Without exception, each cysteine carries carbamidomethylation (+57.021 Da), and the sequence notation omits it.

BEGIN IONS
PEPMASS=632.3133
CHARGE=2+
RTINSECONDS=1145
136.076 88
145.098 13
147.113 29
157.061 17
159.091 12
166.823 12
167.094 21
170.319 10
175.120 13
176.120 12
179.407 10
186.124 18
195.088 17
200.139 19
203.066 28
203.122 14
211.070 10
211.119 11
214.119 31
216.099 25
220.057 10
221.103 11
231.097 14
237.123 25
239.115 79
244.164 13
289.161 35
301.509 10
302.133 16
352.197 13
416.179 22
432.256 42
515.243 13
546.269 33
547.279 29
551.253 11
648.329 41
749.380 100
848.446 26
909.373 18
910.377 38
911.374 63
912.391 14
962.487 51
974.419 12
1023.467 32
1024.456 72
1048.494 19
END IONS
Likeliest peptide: SDVNVTTN[Deamidated]GISR, high
Modified residues: deamidation on N8
Precursor mass error: +1.4 ppm
Intensity explained: 30%
Cleavages seen: 8 of 11
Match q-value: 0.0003
Assigned peaks: y1 at 175.12 | b2 at 203.07 | b3 at 302.13 | b4 at 416.18 | y4 at 432.26 | b5 at 515.24 | y5 at 547.28 | y6 at 648.33 | y7 at 749.38 | y8 at 848.45 | y9 at 962.49

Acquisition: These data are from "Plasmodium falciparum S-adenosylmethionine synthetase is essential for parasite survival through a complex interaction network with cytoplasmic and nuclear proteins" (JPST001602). Sample conditions: organism: Plasmodium falciparum; strain: NF54; extract: streptavidin pull-down of biotinylated proteins; method: nanoLC-MS/MS Orbitrap Exploris 480 DDA positive mode. Digestion protease: trypsin. These are HCD spectra.